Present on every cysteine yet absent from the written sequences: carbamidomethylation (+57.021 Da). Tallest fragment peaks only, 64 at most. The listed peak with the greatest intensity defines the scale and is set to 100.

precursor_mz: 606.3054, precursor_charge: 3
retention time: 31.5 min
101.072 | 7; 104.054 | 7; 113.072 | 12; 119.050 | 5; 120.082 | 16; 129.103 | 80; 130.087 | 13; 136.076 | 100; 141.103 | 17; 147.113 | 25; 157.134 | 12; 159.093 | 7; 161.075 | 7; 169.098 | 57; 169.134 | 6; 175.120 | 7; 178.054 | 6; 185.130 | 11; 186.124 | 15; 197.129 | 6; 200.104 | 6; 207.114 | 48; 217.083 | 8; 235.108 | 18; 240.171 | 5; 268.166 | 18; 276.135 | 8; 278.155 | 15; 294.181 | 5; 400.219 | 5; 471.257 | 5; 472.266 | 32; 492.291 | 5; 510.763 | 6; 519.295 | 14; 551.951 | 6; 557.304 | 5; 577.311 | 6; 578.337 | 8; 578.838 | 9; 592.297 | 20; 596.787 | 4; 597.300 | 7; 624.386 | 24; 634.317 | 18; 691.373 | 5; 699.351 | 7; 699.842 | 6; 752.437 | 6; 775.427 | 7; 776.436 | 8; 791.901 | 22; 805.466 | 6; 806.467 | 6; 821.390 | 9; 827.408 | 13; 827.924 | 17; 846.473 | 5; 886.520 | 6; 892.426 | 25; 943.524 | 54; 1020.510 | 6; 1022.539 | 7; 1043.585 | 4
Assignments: [(147.113, "y1 +K"), (278.155, "y2 +M"), (577.311, "y4 +WL"), (821.390, "y6 +DE"), (892.426, "y7 +A"), (1020.510, "y8 +K"), (510.763, "y8²⁺"), (592.297, "y9²⁺ +Y"), (699.351, "y11²⁺ +VD"), (791.901, "y13²⁺ +GK"), (827.408, "y14²⁺ +A"), (551.951, "y14³⁺"), (235.108, "b2 +YA"), (519.295, "b5 +GKV"), (634.317, "b6 +D"), (129.103, "y1-H2O"), (130.087, "y1-NH3"), (207.114, "a2"), (186.124, "internal-GK"), (400.219, "internal-GKVD"), (104.054, "imm. M"), (136.076, "imm. Y"), (159.093, "imm. W")]
First choice: YAGKVDYKADEWLMK
Match confidence: 99%
Alternatives: n/a
Mods: none | Chemical formula: C84H125N19O24S | Calculated monoisotopic mass: 1815.8866 Da | Precursor error: +4.3 ppm | Matched intensity: 52% | Cleavages seen: 11 of 14 | Precursor neutral mass: 1815.894 Da | Residues the ladder does not order: G3-K4, D10-E11, W12-L13

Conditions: Organism: Homo sapiens. Recorded for this sample: strain: HUVEC; material: endothelial cell lysate immunoprecipitate; treatment: VEGF; time: 30 min; extract: control IP (mouse IgG); method: nanoLC-MS/MS Q Exactive, label-free DDA. Method used for fragmentation: HCD.